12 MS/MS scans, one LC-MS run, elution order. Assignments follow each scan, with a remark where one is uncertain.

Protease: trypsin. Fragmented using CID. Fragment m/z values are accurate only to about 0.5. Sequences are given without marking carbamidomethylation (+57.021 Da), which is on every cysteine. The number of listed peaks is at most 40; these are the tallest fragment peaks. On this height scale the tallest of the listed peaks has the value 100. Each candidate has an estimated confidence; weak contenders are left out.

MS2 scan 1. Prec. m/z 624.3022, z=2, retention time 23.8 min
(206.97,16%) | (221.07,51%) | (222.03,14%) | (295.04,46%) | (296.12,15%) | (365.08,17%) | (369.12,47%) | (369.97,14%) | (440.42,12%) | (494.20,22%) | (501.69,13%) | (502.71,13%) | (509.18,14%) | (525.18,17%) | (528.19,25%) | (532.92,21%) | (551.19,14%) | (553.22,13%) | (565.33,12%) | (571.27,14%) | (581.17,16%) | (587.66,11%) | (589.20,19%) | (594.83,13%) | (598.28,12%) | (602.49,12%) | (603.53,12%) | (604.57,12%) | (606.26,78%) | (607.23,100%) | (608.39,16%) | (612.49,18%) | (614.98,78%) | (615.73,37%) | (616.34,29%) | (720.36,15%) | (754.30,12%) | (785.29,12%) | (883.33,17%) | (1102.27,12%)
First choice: REEIPEESMK
Match confidence: very likely
Molecular formula: C51H86N14O20S | Backbone bonds with an ion: 4 of 9 | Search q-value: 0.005
Peak assignments: 607.23 -> b5-H2O; 614.98 -> parent-H2O^2; 528.19 -> b4; 494.20 -> y4; 883.33 -> b7; 365.08 -> y3; 608.39 -> b5-H2O M+1; 720.36 -> y6; 551.19 -> b9^2; 754.30 -> b6

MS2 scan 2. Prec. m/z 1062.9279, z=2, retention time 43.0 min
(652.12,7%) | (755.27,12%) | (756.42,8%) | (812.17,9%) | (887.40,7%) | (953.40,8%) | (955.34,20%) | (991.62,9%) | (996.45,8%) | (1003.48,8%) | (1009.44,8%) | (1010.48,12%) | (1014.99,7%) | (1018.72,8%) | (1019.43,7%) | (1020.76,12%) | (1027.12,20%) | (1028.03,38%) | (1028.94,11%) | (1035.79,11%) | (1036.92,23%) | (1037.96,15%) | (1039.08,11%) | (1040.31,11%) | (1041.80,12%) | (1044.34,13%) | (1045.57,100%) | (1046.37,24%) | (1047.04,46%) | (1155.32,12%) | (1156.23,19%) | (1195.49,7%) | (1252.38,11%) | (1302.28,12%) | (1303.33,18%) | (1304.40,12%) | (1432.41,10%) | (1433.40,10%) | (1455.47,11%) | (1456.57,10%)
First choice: SEYNSLEFSEQCTNCEK
Match confidence: very likely
Molecular formula: C86H129N23O36S2 | Backbone bonds with an ion: 3 of 16 | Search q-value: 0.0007
Peak assignments: 1302.28 -> y10; 1155.32 -> y9; 953.40 -> b8-NH3; 652.12 -> y10^2; 1019.43 -> y16^2

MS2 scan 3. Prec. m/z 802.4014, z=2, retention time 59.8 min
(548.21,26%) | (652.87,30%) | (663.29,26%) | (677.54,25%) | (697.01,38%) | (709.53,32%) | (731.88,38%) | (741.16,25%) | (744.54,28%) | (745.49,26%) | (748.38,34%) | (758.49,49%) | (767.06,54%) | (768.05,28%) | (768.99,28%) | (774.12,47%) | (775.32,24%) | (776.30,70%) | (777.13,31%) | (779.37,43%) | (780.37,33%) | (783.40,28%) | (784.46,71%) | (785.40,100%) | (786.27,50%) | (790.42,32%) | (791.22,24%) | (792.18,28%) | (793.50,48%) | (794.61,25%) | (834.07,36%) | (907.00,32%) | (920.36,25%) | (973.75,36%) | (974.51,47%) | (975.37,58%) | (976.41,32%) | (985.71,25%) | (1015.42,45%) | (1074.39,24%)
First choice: VIDDSVENLASGAWK
Match confidence: very likely
Molecular formula: C70H110N18O25 | Backbone bonds with an ion: 5 of 14 | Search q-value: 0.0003
Peak assignments: 975.37 -> y9; 758.49 -> b7; 793.50 -> parent-H2O^2; 976.41 -> y9 M+1; 548.21 -> y5; 985.71 -> b9; 1074.39 -> y10

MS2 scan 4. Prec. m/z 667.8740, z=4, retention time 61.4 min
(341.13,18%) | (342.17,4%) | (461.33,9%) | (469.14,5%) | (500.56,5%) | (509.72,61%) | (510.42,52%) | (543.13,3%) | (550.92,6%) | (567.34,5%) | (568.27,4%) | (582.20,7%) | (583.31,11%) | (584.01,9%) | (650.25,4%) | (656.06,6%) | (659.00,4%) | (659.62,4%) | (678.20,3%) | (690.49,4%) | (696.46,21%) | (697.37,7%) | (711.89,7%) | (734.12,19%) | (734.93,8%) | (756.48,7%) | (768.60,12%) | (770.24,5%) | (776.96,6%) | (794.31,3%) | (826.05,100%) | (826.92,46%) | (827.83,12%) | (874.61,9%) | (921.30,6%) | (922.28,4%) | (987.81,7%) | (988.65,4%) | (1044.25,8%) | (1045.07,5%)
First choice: AVEKPIYNHVTGLLDPPELIQPPK
Match confidence: very likely
Molecular formula: C124H198N30O35 | Backbone bonds with an ion: 7 of 23 | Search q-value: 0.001
Peak assignments: 826.05 -> b15^2; 509.72 -> y9^2; 696.46 -> b19^3; 734.12 -> b20^3; 341.13 -> y3; 768.60 -> b14^2; 583.31 -> b16^3; 874.61 -> b16^2; 461.33 -> y8^2; 711.89 -> b13^2; 582.20 -> y5; 921.30 -> y8; 469.14 -> y4; 922.28 -> y8 M+1

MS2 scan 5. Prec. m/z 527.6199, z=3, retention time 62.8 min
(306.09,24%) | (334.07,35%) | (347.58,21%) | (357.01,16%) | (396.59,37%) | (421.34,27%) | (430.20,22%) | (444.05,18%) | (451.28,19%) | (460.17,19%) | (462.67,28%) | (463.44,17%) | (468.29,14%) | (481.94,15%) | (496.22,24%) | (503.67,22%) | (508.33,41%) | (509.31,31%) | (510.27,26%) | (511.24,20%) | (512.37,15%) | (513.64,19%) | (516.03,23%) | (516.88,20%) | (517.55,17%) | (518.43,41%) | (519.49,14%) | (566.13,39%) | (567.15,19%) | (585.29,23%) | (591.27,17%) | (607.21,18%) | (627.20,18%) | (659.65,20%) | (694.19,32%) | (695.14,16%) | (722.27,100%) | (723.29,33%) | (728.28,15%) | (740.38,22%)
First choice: IDRLEIFQDYIR
Match confidence: very likely
Molecular formula: C72H113N19O21 | Backbone bonds with an ion: 5 of 11 | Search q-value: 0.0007
Peak assignments: 508.33 -> b8^2; 566.13 -> y4; 694.19 -> y5; 421.34 -> y6^2; 740.38 -> b6; 567.15 -> y4 M+1; 451.28 -> y3; 444.05 -> b7^2; 627.20 -> b5; 695.14 -> y5 M+1; 357.01 -> a3

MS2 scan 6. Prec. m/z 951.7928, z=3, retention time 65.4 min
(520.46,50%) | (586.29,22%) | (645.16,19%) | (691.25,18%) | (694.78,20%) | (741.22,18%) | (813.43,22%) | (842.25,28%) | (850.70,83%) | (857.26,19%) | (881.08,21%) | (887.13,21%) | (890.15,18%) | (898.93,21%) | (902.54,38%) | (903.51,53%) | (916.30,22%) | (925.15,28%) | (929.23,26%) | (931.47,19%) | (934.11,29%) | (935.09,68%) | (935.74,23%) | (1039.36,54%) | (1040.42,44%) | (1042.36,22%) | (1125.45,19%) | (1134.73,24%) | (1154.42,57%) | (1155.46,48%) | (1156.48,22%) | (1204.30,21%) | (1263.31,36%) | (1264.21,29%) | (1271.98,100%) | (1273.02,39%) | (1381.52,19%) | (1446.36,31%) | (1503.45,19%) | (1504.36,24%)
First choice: VLVPGSESGESVSDENLDPDQILNDPK
Match confidence: very likely
Molecular formula: C120H193N31O49 | Backbone bonds with an ion: 8 of 26 | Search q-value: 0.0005
Peak assignments: 1271.98 -> y24^2; 850.70 -> b17^2; 1154.42 -> y10; 1039.36 -> y9; 520.46 -> y9^2; 1155.46 -> y10 M+1; 1040.42 -> y9 M+1; 1134.73 -> b22^2; 586.29 -> y5; 1042.36 -> b11; 813.43 -> y14^2; 898.93 -> b18-H2O^2; 1381.52 -> y12; 857.26 -> y15^2; 1125.45 -> b22-H2O^2; 691.25 -> y12^2; 741.22 -> a8

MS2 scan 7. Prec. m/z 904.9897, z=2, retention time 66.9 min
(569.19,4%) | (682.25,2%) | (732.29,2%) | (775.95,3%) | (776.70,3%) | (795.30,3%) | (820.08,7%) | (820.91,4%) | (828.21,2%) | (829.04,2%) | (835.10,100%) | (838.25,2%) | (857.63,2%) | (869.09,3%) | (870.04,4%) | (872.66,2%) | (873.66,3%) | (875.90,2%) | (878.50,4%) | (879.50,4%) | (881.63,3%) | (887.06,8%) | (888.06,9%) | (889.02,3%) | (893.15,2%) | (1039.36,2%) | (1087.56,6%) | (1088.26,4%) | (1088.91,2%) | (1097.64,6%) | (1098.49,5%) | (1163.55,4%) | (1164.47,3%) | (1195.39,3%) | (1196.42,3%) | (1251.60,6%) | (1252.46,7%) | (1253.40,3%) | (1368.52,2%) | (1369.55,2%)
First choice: LLDVSSGENVLLTTYGK
Match confidence: very likely
Molecular formula: C80H133N19O28 | Backbone bonds with an ion: 2 of 16 | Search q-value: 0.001
Peak assignments: 795.30 -> y7; 682.25 -> y6

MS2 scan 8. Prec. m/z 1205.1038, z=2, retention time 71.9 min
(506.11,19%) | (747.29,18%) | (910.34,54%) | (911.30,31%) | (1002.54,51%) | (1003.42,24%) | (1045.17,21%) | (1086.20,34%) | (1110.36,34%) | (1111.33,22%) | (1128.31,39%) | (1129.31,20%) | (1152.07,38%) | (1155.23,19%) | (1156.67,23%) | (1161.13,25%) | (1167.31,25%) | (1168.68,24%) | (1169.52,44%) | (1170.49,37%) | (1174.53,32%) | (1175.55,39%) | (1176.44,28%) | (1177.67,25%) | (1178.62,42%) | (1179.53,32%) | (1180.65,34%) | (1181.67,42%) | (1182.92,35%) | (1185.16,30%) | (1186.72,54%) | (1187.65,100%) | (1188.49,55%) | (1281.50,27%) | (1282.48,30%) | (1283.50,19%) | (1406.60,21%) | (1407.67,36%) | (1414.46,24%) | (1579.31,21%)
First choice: GGVDAVVLDSSQGNSIYQLDMIK
Match confidence: very likely
Molecular formula: C103H169N27O37S | Backbone bonds with an ion: 6 of 22 | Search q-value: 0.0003
Peak assignments: 910.34 -> y7; 1128.31 -> b12; 1110.36 -> y9; 911.30 -> y7 M+1; 1185.16 -> b13; 1281.50 -> y11; 1167.31 -> b13-H2O; 1129.31 -> b12 M+1; 506.11 -> y4; 747.29 -> y6

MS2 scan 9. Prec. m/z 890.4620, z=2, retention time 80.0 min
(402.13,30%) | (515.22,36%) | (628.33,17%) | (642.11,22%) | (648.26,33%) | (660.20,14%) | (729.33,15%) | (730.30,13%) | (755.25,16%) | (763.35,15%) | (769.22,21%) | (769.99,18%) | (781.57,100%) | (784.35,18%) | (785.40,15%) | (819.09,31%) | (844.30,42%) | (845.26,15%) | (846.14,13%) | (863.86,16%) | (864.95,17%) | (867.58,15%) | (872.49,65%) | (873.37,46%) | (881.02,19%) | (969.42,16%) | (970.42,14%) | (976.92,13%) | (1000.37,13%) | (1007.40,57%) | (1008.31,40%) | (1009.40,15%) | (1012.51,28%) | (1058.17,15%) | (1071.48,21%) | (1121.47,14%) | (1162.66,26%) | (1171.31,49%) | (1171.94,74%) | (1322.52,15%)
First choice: ELSQSDIYDTLLNLR
Match confidence: near certain
Molecular formula: C77H126N20O28 | Backbone bonds with an ion: 9 of 14 | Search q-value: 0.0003
Peak assignments: 1007.40 -> y8; 844.30 -> y7; 1008.31 -> y8 M+1; 515.22 -> y4; 402.13 -> y3; 642.11 -> b6-H2O; 769.22 -> y13^2; 628.33 -> y5; 755.25 -> b7-H2O; 845.26 -> y7 M+1; 1322.52 -> y11; 729.33 -> y6; 660.20 -> b6

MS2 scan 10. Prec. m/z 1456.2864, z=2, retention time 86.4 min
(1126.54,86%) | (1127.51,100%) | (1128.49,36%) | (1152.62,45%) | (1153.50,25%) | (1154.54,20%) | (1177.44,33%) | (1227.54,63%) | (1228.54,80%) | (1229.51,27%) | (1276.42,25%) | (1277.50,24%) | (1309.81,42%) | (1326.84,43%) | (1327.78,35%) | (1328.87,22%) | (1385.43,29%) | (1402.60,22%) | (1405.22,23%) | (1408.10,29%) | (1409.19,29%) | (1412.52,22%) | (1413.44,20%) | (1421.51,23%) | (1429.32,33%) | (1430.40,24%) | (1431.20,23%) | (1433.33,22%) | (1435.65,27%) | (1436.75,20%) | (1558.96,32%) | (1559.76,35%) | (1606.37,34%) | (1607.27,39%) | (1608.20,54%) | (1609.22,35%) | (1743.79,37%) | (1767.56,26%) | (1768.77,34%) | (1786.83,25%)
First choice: FLEGIIGTPQITDSIVTPENVEILGQK
Match confidence: toss-up
Peak assignments: 1126.54 -> y10; 1227.54 -> y11; 1152.62 -> b11-NH3; 1326.84 -> y12; 1327.78 -> y12 M+1; 1385.43 -> b13; 1153.50 -> b11-NH3 M+1

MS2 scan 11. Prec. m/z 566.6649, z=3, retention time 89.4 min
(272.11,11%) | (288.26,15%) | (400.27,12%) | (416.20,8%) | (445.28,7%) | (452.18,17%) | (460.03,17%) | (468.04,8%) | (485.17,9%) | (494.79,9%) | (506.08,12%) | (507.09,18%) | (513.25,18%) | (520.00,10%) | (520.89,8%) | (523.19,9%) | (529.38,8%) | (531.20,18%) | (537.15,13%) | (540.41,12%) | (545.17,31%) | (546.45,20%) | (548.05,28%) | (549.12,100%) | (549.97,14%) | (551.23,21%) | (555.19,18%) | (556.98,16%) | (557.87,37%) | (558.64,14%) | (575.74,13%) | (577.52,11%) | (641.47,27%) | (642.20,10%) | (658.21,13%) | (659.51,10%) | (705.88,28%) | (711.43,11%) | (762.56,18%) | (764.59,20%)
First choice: AVNSLLLSELLEQLR
Match confidence: near certain
Molecular formula: C75H132N20O24 | Backbone bonds with an ion: 8 of 14 | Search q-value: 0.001
Peak assignments: 545.17 -> y4; 705.88 -> b13^2; 764.59 -> y13^2; 762.56 -> b14^2; 288.26 -> y2; 658.21 -> y5; 577.52 -> b11^2; 711.43 -> b7; 485.17 -> b5; 416.20 -> y3; 468.04 -> b5-NH3

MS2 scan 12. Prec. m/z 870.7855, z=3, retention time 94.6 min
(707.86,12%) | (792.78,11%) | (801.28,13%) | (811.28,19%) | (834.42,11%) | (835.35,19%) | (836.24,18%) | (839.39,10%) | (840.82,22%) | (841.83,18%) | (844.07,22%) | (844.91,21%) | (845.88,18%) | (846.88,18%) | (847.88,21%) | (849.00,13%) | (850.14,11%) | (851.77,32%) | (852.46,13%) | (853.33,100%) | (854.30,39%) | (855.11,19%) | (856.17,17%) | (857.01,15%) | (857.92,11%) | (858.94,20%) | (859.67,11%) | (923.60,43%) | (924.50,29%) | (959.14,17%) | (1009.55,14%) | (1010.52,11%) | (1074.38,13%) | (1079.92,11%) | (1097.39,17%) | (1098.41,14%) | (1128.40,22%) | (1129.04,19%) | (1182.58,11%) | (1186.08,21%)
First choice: CSTDETAPLVVQLVPVIMMELHK
Match confidence: very likely
Molecular formula: C114H192N28O35S3 | Backbone bonds with an ion: 5 of 22 | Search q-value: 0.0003
Peak assignments: 923.60 -> y16^2; 1097.39 -> y9; 959.14 -> y17^2; 1098.41 -> y9 M+1; 1009.55 -> y18^2; 1074.38 -> b10 or y19^2; 707.86 -> b13^2